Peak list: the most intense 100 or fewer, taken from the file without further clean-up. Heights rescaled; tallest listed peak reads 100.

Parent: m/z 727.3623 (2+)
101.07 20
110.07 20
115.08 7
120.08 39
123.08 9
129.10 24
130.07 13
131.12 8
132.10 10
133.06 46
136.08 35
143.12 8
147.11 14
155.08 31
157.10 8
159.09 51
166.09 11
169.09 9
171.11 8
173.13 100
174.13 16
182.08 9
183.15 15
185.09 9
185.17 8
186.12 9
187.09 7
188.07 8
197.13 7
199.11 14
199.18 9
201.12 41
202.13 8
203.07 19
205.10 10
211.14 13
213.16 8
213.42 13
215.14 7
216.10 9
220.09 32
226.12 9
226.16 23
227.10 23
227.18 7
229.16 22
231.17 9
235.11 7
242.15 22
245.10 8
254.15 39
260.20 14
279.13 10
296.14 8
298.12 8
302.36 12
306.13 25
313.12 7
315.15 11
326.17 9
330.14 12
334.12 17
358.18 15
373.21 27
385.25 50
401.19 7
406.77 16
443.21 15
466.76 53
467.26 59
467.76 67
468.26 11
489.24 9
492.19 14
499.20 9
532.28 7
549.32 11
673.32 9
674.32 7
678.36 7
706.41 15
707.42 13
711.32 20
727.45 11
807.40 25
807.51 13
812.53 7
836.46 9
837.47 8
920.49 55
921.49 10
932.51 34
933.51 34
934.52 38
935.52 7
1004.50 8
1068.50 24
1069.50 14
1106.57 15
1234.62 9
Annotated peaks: 133.06 [y1], 220.09 [y2], 549.32 [b6], 678.36 [b7], 807.40 [b8], 920.49 [b9], 1106.57 [b10], 1234.62 [b11], 203.07 [y2-NH3], 330.14 [y3-H2O], 101.07 [imm. Q], 110.07 [imm. H], 159.09 [imm. W], 921.49 [b9 M+1]
What it could be: {"AAGIHVEELWQSN": "99%"}
Modified residues: none
Calculated monoisotopic mass: 1452.6997 Da
Share of listed intensity explained: 18%
Bond coverage: 7 of 12
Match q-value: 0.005
From protein: Succinate dehydrogenase flavoprotein subunit (sdhA, A0AAN5KTJ4)
Residues: 413-425

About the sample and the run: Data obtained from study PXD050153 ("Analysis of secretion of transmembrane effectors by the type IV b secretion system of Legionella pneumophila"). Material from Legionella pneumophila was analysed. Proteins were digested with trypsin. MS2 spectra: HCD, acquired on Q Exactive.